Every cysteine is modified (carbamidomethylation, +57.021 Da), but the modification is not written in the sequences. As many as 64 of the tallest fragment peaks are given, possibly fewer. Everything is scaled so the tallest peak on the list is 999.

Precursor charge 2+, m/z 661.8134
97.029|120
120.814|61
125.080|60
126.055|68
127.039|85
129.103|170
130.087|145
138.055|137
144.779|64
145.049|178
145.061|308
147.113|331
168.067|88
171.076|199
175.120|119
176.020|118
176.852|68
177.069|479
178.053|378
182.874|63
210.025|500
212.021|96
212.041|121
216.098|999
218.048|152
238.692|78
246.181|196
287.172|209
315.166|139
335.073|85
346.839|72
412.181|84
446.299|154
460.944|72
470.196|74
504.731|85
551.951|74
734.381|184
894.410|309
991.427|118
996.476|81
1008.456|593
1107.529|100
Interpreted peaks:
y1: 147.113
y2: 246.181
y4: 446.299
y6: 734.381
y7: 894.410
y8: 1008.456
y8++: 504.731
y9: 1107.529
b2: 145.061
b3: 216.098
b4: 315.166
y1-H2O: 129.103
y1-NH3: 130.087
y8-NH3: 991.427
b5-NH3: 412.181
a4: 287.172
Matches:
  SGAVNCCQSIVK [99%]
Chemical formula: C52H91N17O19S2
Calculated mass: 1321.6119 Da
Precursor error: +0.3 ppm
Explained intensity: 53%
Bond coverage: 8 of 11
Protein: Pre-mRNA-processing factor 6 (Prp6, Q9VVU6)
Position in protein: 506-517
Measured neutral mass: 1321.612 Da

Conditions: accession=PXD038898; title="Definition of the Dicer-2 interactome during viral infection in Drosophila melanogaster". The sample is from Drosophila melanogaster. The sample: material: whole adult flies; extract: anti-GFP immunoprecipitate. The protease here was trypsin. MS instrument: Q Exactive.